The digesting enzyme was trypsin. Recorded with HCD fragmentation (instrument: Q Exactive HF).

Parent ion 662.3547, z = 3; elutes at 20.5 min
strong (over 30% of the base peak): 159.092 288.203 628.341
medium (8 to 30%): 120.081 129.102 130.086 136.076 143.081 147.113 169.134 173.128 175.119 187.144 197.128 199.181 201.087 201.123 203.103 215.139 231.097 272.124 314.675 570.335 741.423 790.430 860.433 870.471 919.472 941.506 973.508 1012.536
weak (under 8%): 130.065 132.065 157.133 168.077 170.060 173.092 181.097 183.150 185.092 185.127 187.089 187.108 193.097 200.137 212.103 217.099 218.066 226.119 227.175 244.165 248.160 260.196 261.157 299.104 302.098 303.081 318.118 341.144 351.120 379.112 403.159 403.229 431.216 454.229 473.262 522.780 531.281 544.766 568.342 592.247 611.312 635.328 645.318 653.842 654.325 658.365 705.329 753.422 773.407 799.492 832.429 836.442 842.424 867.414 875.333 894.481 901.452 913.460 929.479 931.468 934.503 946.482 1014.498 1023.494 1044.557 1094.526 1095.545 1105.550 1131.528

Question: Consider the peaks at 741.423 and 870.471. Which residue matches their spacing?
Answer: Observed difference: 129.048. Matching residue: glutamate (E). Residue mass: 129.043.

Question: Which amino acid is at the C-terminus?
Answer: Arginine, symbol R.

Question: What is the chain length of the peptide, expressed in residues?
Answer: Residue count: 18.

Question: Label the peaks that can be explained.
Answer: 175.119 (y1 +R); 288.203 (y2 +I); 403.229 (y3 +D); 531.281 (y4 +Q); 628.341 (y5 +P); 314.675 (y5++); 741.423 (y6 +L); 870.471 (y7 +E); 941.506 (y8 +A); 1012.536 (y9 +A); 215.139 (b2 +IT); 431.216 (b4 +TD); 658.365 (b6 +KV); 773.407 (b7 +D); 860.433 (b8 +S); 973.508 (b9 +I); 1044.557 (b10 +A); 522.780 (b10++); 611.312 (y5-NH3); 197.128 (b2-H2O); 842.424 (b8-H2O); 187.144 (a2); 272.124 (internal-AAE); 341.144 (internal-PQD); 454.229 (internal-LPQD)

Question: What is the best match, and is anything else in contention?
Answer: ITTDKVDSIAAELPQDIR (secure, 99%)